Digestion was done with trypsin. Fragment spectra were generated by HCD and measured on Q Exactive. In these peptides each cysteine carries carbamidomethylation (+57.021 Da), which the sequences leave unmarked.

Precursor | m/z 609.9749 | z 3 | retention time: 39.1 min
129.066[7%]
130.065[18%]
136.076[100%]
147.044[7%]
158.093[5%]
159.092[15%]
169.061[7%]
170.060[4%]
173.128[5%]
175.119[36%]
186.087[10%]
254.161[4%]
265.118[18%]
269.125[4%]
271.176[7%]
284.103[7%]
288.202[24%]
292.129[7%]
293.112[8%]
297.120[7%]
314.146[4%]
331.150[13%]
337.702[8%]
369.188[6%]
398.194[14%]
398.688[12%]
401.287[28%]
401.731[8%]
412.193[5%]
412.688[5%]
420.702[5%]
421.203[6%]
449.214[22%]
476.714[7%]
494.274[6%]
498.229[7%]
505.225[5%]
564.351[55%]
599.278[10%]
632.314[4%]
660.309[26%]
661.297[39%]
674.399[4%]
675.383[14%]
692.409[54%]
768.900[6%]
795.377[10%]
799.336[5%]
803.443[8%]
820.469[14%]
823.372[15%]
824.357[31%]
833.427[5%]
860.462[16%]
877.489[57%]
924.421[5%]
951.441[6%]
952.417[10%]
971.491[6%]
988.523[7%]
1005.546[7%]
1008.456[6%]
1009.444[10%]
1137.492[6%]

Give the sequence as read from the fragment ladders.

From precursor m/z 609.9749 and charge 3+, the neutral mass comes to 1826.903 Da.

From a start of water plus a proton (19.018), the y ions read from the C-terminal end:
y1 175.119: +156.101 = R
y2 288.202: +113.083 = L/I
y3 401.287: +113.085 = L/I
y4 564.351: +163.064 = Y
y5 692.409: +128.058 = Q
y6 820.469: +128.060 = Q
y7 877.489: +57.020 = G
y8 1005.546: +128.057 = Q
Spacing between the final y ion and MH+: 822.36 = a gap (residues unknown)

b series | from N-terminus | start H+ (1.007):
b2 293.112: +292.105 = a gap consistent with E + Y
b3 449.214: +156.102 = R
b5 660.309: +211.095 = a gap consistent with N + P
b6 823.372: +163.063 = Y
b8 1008.456: +185.084 = a gap consistent with A + N, or G + Q

From these steps alone: <292.105>R<211.095>YQGQQYLLR. Read L as L or I.

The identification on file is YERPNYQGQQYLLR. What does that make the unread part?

292.105 Da is YE, whose residues add up to 292.106.
211.095 Da is PN, whose residues add up to 211.096.
Total: 1826.906 Da calculated, 1826.903 Da from the precursor.

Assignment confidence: very strong, 99%
Marked peaks: y(1) 175.119 | y(2) 288.202 | y(3) 401.287 | y(4) 564.351 | y(5) 692.409 | y(6) 820.469 | y(7) 877.489 | y(8) 1005.546 | b(2) 293.112 | b(3) 449.214 | b(5) 660.309 | b(6) 823.372 | b(6)++ 412.193 | b(8) 1008.456 | y(1)-NH3 158.093 | y(2)-NH3 271.176 | y(5)-NH3 675.383 | y(6)-NH3 803.443 | y(7)-NH3 860.462 | y(8)-NH3 988.523 | a(2) 265.118 | a(5) 632.314 | a(6) 795.377 | internal QG 186.087 | internal RP 254.161 | internal YQ 292.129 | internal QGQ 314.146 | Imm-Y 136.076